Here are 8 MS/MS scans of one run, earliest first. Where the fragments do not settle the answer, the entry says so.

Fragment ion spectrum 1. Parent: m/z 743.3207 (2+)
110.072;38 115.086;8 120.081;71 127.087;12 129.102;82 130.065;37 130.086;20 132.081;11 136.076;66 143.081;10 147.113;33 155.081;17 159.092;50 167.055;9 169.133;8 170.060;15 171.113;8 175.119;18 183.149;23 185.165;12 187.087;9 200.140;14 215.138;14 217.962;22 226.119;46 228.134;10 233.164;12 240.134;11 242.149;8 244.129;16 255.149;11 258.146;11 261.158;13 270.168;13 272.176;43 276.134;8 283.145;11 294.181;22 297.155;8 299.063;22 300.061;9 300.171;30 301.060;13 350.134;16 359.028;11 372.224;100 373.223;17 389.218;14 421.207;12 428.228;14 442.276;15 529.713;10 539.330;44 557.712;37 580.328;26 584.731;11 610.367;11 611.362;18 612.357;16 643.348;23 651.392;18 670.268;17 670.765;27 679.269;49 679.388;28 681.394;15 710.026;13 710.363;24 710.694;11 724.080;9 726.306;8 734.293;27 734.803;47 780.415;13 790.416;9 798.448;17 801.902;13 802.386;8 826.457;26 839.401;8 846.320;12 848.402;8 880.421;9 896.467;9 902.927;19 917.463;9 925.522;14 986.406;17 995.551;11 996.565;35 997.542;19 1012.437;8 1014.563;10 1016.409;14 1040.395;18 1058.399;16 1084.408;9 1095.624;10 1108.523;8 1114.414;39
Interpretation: WLQPDSYADPQK with a calcium ion in place of two protons (+37.947 Da) (unlocalised) [low, 40%]
Explained peaks: y_3 at 372.224; y_1-H2O at 129.102; Y immonium at 136.076; W immonium at 159.092; precursor-NH3(2+) at 734.803; a_2 at 272.176; b_9 at 1114.414; y_1 at 147.113; b_2 at 300.171; y_1-NH3 at 130.086; y_9-H2O at 1040.395; y_9 at 1058.399; b_3 at 428.228; y_7 at 846.320; y_10-H2O(2+) at 584.731; y_2-NH3 at 258.146; y_9(2+) at 529.713

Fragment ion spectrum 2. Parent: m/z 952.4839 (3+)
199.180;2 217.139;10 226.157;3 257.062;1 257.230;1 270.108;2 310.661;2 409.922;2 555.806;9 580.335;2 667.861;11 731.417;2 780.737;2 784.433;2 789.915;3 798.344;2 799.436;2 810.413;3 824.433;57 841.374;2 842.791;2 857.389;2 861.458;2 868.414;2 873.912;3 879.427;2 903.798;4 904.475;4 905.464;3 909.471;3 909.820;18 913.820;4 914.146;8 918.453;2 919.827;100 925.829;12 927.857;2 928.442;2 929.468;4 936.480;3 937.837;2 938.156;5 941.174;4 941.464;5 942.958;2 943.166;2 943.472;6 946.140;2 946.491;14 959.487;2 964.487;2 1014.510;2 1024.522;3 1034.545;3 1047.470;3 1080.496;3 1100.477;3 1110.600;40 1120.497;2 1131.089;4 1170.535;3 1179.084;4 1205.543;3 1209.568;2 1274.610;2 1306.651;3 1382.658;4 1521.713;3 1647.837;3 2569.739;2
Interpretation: SASPRPAPAETLRPFS(+79.97)PPQGPPPPPAR [low, 60%]
Explained peaks: precursor-H3PO4(3+) at 919.827; b_16-H3PO4(2+) at 824.433; y_11 at 1110.600; y_17(2+) at 946.491; b_13(2+) at 667.861; y_11(2+) at 555.806; y_22(2+) at 1179.084; b_16-H3PO4 at 1647.837; b_15(2+) at 789.915; y_14 at 1521.713; a_10 at 936.480; y_7 at 731.417; b_10 at 964.487

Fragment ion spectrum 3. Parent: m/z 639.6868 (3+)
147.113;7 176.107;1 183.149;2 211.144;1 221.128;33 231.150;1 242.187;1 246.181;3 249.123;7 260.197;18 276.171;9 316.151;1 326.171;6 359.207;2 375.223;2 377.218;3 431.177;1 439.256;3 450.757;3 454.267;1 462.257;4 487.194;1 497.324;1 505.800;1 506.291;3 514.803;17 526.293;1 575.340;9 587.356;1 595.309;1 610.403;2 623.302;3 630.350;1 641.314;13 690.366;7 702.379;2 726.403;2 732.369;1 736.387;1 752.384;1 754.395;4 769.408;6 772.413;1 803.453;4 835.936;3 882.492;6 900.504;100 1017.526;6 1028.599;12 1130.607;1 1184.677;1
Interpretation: RLQVIVCSATLHSFDVK with an M+1 precursor [fairly high, 90%]
Modified residues: none | Matched intensity: 10% | Source protein: ATP-dependent RNA helicase DDX1 (Ddx1, Q91VR5)
Explained peaks: y_1 at 147.113; y_9 at 1017.526; b_8-NH3 at 882.492; y_2 at 246.181; b_15(2+) at 835.936; b_5 at 610.403; b_4 at 497.324; y_6 at 732.369; y_5 at 595.309; b_11 at 1184.677

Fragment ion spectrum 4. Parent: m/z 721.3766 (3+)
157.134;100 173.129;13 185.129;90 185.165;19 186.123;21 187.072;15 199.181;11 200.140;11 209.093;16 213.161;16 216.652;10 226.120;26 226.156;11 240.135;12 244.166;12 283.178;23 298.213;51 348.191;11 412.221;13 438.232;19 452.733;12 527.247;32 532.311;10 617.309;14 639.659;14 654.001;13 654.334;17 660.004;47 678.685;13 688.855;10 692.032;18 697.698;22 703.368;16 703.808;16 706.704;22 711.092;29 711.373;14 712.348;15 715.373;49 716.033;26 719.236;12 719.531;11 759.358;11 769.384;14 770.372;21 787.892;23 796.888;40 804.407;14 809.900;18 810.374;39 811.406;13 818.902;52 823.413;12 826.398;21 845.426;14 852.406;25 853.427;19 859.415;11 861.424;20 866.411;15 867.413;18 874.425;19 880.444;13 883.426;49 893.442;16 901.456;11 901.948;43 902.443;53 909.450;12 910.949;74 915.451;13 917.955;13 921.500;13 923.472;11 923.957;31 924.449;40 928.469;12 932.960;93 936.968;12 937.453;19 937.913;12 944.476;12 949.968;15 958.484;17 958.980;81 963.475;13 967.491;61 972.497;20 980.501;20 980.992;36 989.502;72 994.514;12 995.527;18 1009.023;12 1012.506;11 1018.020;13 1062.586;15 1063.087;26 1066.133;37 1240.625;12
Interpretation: ALIVEPSRELAEQTLNNVK, carrying a calcium ion in place of two protons (+37.947 Da) at an undetermined site [low, 40%]
Explained peaks: a_2 at 157.134; y_16(2+) at 932.960; b_2 at 185.129; b_17(2+) at 958.980; y_17(2+) at 989.502; b_16(2+) 13C at 902.443; y_14(2+) at 818.902; b_3 at 298.213; y_15(2+) at 883.426; precursor-H2O(3+) at 715.373; y_17(3+) at 660.004; b_16(2+) at 901.948; y_16-NH3(2+) at 924.449; y_17-NH3(2+) at 980.992; y_16-H2O(2+) at 923.957; y_18(3+) at 697.698; y_13(2+) at 770.372; y_17-H2O(2+) at 980.501; y_15-H2O(2+) at 874.425; y_14-H2O(2+) at 809.900; b_16-NH3(2+) at 893.442; b_17-H2O(2+) at 949.968; y_8-NH3 at 928.469

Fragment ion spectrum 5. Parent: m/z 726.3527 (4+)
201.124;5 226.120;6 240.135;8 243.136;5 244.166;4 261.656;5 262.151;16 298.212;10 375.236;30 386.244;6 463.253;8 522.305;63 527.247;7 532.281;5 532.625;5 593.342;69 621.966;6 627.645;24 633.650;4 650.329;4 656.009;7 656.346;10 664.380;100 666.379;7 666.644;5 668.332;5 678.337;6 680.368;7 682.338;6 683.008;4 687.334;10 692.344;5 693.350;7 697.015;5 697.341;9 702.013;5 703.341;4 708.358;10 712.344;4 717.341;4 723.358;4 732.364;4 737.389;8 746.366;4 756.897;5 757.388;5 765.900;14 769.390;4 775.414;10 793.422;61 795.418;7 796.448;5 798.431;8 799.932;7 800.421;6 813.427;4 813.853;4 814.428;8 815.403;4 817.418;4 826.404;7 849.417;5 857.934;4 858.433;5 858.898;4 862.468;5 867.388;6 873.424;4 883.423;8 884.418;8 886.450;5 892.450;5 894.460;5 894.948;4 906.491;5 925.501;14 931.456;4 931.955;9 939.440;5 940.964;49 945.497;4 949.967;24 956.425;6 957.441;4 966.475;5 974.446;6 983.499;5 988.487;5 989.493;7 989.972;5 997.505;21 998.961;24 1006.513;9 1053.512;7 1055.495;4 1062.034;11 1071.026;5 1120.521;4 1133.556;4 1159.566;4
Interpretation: KEKPELAEPSHLNGPS(+79.97)SDLEAAFLSR [low, 50%]; else KEKPELAEPSHLNGPSS(+79.97)DLEAAFLSR [low, 45%]
Source protein: Serine/threonine-protein kinase WNK1 (Wnk1, P83741)
Explained peaks for the leading candidate: y_6 at 664.380; y_5 at 593.342; y_4 at 522.305; y_7 at 793.422; y_3 at 375.236; b_18(2+) at 998.961; b_18-H3PO4(2+) at 949.967; y_2 at 262.151; b_14(2+) at 765.900; b_8 at 925.501; y_7-H2O at 775.414; b_19-H3PO4(2+) at 1006.513; b_2-H2O at 240.135; b_8(2+) at 463.253; b_13(2+) at 737.389; b_15(2+) at 814.428; b_12(2+) at 680.368; b_3 at 386.244; b_17-H3PO4(2+) at 892.450; y_4(2+) at 261.656; b_20-H3PO4(2+) at 1071.026; internal EL at 243.136; internal LS at 201.124; b_14-NH3(2+) at 757.388; b_14-H2O(2+) at 756.897; b_19(2+) at 1055.495; y_14-H3PO4(2+) at 723.358

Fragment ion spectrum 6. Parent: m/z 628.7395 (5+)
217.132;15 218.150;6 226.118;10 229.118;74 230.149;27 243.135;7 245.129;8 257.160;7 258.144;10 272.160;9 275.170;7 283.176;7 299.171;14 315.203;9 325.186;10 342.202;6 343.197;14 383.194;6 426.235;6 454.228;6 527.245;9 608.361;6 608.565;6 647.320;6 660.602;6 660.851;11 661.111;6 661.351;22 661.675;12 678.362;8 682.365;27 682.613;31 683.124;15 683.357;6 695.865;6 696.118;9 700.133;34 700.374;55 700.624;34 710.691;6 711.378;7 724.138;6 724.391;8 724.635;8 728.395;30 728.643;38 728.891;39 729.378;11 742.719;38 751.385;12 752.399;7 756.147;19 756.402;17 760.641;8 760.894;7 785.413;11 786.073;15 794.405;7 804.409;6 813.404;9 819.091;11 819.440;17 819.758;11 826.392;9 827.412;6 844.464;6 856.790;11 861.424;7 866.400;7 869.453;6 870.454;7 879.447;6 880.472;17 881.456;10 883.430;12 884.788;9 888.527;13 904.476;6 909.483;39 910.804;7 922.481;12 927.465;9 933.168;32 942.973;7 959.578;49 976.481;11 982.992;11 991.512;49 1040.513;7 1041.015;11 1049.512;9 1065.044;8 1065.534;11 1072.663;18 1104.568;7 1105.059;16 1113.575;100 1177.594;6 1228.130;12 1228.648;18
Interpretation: VEIASAITKPFPFLMSLRDRDFISEQK with an M+1 precursor [high, 99%]
Modified residues: none | Matched intensity: 37%
Explained peaks: y_18(2+) at 1113.575; b_2 at 229.118; y_16(2+) at 991.512; y_23(3+) at 909.483; y_18(3+) at 742.719; y_24(3+) at 933.168; y_16(3+) at 661.351; y_22(3+) at 880.472; y_18-NH3(2+) at 1105.059; internal IASA at 343.197; y_6 at 751.385; y_20(2+) at 1228.130; y_21(3+) at 856.790; y_20(3+) at 819.091; y_16-NH3(2+) at 982.992; y_19(3+) at 785.413; y_2-NH3 at 258.144; internal IAS at 272.160; y_17(2+) at 1065.044; y_2-H2O at 257.160; y_18-H2O(2+) at 1104.568; y_15(2+) at 942.973; y_2 at 275.170; b_3 at 342.202; y_10(2+) at 647.320; y_14(2+) at 869.453; y_13-NH3(2+) at 804.409

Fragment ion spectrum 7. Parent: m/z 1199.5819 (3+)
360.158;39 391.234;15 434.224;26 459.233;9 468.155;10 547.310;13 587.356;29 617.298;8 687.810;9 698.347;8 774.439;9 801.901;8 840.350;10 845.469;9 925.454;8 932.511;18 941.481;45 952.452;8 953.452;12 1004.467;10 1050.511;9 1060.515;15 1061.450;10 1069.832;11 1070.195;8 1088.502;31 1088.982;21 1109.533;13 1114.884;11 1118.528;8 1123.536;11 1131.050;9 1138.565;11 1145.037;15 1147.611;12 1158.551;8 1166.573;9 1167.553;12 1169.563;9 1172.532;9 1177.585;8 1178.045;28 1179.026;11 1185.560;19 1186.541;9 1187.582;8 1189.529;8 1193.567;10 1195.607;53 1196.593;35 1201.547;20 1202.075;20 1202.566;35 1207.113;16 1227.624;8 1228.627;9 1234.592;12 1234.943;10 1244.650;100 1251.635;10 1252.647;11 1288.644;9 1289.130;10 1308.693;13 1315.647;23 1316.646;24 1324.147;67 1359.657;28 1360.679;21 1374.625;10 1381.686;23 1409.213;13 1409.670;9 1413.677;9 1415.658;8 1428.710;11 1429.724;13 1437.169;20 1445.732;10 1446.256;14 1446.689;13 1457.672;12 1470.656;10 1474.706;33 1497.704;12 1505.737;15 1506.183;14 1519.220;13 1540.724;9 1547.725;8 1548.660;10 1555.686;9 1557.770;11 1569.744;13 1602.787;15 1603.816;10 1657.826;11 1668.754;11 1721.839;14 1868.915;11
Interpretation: VMEVTFQGEYPATLVSQGAEIIPSGTEHPVFPK with a calcium ion in place of two protons (+37.947 Da) (unlocalised) [low, 40%]
Explained peaks: y_11 at 1195.607; b_3 at 360.158; y_5 at 587.356; y_26(2+) at 1381.686; y_27-NH3(2+) at 1437.169; y_23(2+) at 1207.113; y_3 at 391.234; y_29(2+) at 1569.744; y_28(2+) at 1519.220; y_12 at 1308.693; b_31-NH3(2+) at 1668.754; precursor-H2O(3+) at 1193.567; y_24(2+) at 1288.644; b_4 at 459.233; y_11-H2O at 1177.585

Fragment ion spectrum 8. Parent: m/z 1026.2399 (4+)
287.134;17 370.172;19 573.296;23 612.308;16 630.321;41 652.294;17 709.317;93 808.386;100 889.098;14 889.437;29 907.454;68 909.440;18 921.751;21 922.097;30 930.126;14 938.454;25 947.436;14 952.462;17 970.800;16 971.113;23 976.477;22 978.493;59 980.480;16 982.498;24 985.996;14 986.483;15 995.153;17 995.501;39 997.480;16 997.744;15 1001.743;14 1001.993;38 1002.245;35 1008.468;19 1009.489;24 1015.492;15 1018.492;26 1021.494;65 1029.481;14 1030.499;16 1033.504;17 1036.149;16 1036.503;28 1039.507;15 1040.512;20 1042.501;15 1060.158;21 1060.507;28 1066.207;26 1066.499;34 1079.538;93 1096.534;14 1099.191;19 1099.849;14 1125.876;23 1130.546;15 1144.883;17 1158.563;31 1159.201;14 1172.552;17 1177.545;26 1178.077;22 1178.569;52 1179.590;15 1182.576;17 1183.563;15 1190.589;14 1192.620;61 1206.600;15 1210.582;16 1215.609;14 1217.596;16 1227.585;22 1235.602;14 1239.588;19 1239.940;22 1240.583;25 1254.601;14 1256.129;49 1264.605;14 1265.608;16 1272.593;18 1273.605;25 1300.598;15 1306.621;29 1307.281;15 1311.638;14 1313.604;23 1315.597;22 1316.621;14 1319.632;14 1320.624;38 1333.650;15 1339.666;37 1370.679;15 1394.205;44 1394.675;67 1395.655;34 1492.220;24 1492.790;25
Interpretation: GQTTGKGPPQS(+79.97)PVFEGVYNNSRMLHFLTAVVGSTCDVK [medium, 80%]
Explained peaks: y_8 at 808.386; y_11 at 1079.538; y_7 at 709.317; y_9 at 907.454; b_11-H3PO4 at 1021.494; y_12 at 1192.620; y_10 at 978.493; y_21(2+) 13C at 1178.569; y_23(2+) at 1256.129; y_25(2+) at 1394.205; b_7 at 630.321; y_24(2+) at 1320.624; precursor-H3PO4(4+) 13C at 1001.993; y_13 at 1339.666; precursor-H3PO4(4+) 13C2 at 1002.245; y_9-H2O at 889.437; y_18(2+) at 982.498; y_27(2+) at 1492.220; b_24(2+) at 1313.604; b_6 at 573.296; y_30(3+) at 1125.876; y_21(2+) at 1178.077; b_13 at 1315.597; b_25(3+) at 921.751; b_4-H2O at 370.172; b_27(3+) at 1008.468; y_35(3+) at 1272.593; y_6 at 652.294; b_3 at 287.134; y_27(3+) at 995.153; b_26(3+) at 970.800; b_7-H2O at 612.308; b_24-H3PO4(2+) at 1264.605; y_20(2+) at 1096.534; b_18-NH3(2+) at 947.436; precursor-H3PO4(4+) at 1001.743; y_24-H2O(2+) at 1311.638

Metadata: Organism: Mus musculus. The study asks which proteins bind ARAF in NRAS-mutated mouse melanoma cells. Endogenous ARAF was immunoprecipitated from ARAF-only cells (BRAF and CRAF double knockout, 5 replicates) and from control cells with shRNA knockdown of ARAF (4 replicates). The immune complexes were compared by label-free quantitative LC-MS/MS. Recorded for this sample: strain: NRAS-mutated mouse melanoma cells; material: cultured melanoma cells; medium: HAM F-12 with 10% fetal bovine serum; extract: anti-ARAF immunoprecipitation, on-bead tryptic digest. Proteins were proteolysed with trypsin. The fragmentation method was HCD, and the measurements were made on Q Exactive HF-X.